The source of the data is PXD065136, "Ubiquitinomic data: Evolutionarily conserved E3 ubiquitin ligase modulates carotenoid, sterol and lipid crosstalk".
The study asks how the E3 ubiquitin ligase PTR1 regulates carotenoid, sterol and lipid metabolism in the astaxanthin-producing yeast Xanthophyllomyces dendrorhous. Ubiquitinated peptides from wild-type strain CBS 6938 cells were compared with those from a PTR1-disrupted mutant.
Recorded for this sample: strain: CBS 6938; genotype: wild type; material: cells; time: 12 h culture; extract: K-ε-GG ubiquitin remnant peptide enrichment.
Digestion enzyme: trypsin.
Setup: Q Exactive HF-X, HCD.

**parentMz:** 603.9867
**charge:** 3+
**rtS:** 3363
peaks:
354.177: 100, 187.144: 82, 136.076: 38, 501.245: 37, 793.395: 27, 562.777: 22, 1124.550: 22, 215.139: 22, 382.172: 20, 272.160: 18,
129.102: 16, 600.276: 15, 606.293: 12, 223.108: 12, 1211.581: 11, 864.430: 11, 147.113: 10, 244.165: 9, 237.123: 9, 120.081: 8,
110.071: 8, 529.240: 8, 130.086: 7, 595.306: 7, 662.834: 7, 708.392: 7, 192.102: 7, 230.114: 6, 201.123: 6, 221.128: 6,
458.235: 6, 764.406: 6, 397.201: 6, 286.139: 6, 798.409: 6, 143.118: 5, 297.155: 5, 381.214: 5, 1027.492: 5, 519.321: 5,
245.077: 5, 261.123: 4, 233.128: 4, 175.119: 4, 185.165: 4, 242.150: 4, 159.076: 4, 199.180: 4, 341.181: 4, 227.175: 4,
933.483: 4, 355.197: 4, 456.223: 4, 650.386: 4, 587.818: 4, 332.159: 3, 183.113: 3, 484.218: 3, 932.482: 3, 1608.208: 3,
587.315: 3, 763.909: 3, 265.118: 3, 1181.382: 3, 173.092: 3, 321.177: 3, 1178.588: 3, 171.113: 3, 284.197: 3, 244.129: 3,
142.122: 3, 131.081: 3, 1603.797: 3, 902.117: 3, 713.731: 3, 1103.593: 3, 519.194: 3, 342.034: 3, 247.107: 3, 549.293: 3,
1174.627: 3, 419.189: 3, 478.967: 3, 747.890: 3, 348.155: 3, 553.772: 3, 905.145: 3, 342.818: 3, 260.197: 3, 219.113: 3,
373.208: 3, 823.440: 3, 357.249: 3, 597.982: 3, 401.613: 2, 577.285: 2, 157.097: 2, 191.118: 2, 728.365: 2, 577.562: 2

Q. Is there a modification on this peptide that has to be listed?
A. Negative.

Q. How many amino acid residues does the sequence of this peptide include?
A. Length: 17 residues.

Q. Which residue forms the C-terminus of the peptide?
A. Lysine [K].

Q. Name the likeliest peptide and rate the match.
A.
1. TLTGIISPYAPTHHSSK	confident, 99%

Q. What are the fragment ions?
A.
147.11 → y(1)
321.18 → y(3)
458.24 → y(4)
793.40 → y(7)
397.20 → y(7)^2
864.43 → y(8)
1027.49 → y(9)
1124.55 → y(10)
562.78 → y(10)^2
1211.58 → y(11)
606.29 → y(11)^2
662.83 → y(12)^2
747.89 → y(14)^2
798.41 → y(15)^2
215.14 → b(2)
373.21 → b(4)
129.10 → y(1)-H2O
130.09 → y(1)-NH3
577.29 → y(5)-H2O
553.77 → y(10)-H2O^2
355.20 → b(4)-H2O
187.14 → a(2)
597.98 → precursor-H2O^3
131.08 → int. TG-CO
143.12 → int. GI-CO
159.08 → int. TG
171.11 → int. GI
183.11 → int. IS-H2O
199.18 → int. II-CO
201.12 → int. IS
227.18 → int. II
233.13 → int. PY-CO
261.12 → int. PY
272.16 → int. LTG
284.20 → int. GII
332.16 → int. PYA
348.16 → int. SPY
419.19 → int. SPYA
110.07 → immonium H
136.08 → immonium Y

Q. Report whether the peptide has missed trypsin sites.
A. It has none.

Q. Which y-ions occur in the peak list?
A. y1, y3, y4, y7, y8, y9, y10, y11, y12, y14 and y15.

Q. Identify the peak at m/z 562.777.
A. You are looking at y(10)^2 at m/z 562.777, which corresponds to the last 10 residues (PYAPTHHSSK), charge 2+.